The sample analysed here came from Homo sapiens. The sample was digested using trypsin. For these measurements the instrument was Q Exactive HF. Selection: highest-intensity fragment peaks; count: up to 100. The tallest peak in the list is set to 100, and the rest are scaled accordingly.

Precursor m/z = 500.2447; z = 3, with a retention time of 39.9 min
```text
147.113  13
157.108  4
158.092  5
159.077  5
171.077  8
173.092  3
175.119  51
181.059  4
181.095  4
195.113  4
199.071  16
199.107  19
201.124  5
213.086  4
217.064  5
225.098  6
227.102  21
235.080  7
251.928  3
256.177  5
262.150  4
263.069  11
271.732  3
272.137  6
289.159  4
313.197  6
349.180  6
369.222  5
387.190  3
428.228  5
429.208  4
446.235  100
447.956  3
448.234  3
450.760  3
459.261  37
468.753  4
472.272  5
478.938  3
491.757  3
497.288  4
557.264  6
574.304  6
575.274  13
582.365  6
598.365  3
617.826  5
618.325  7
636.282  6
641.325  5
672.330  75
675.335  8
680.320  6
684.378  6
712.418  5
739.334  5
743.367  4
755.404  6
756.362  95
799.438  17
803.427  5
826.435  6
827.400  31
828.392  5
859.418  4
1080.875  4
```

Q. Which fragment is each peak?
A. 157.108 [y1-H2O] | 158.092 [y1-NH3] | 175.119 [y1] | 199.107 [int PE-CO] | 227.102 [int PE] | 256.177 [b2] | 262.150 [y2] | 313.197 [b3] | 349.180 [y3] | 428.228 [y4-H2O] | 429.208 [y4-NH3] | 446.235 [y4] | 497.288 [b5] | 557.264 [y5-H2O] | 575.274 [y5] | 672.330 [y6] | 739.334 [b8-NH3] | 743.367 [y7] | 756.362 [b8] | 827.400 [b9]

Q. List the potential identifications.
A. RVGPSSGDAPEPSSR, probability 0.99

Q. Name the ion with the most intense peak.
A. The ion observed at m/z 446.235 is y4. It represents the last 4 residues (PSSR), charge 1+.

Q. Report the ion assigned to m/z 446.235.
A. The ion observed at m/z 446.235 is y4. It represents the last 4 residues (PSSR), charge 1+.

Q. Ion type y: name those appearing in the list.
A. y1, y2, y3, y4, y5, y6 and y7.